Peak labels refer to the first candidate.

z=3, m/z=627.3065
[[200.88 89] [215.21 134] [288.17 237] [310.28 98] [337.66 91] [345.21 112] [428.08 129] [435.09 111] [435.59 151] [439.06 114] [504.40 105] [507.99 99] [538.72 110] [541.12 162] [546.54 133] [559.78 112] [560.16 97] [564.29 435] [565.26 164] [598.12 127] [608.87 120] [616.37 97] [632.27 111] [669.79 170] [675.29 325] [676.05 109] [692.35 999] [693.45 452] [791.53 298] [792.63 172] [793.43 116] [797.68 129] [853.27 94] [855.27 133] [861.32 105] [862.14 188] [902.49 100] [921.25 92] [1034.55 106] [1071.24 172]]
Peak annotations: y3 at 435.09, y4 at 564.29, y5 at 692.35, y6 at 791.53, y8 at 1034.55, b4 at 345.21, b7 at 616.37, y5-NH3 at 675.29, y7-NH3 at 902.49, y2 or b3 at 288.17, y4 13C at 565.26, y5 13C at 693.45, y6 13C at 792.63
Proposed peptide: EASGLTGETDQVQEFIR (confidence 0.99)
Mods: none
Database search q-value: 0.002
Precursor neutral mass: 1878.898 Da
Cleavage: one end was not made by the enzyme
Residues whose order the peaks leave open: E1-G4, L5-G7, E8-T9, D10-Q11, F15-R17

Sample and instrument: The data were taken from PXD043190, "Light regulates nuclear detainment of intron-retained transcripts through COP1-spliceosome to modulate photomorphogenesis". The sample derives from Arabidopsis thaliana. The sample: genotype: DCS5 overexpression (YFP tag); treatment: immunoprecipitation bait DCS5 (YFP tag). Protease: trypsin. Fragmentation by HCD; spectra measured on Orbitrap Fusion. Fragment m/z values are accurate only to about 0.5.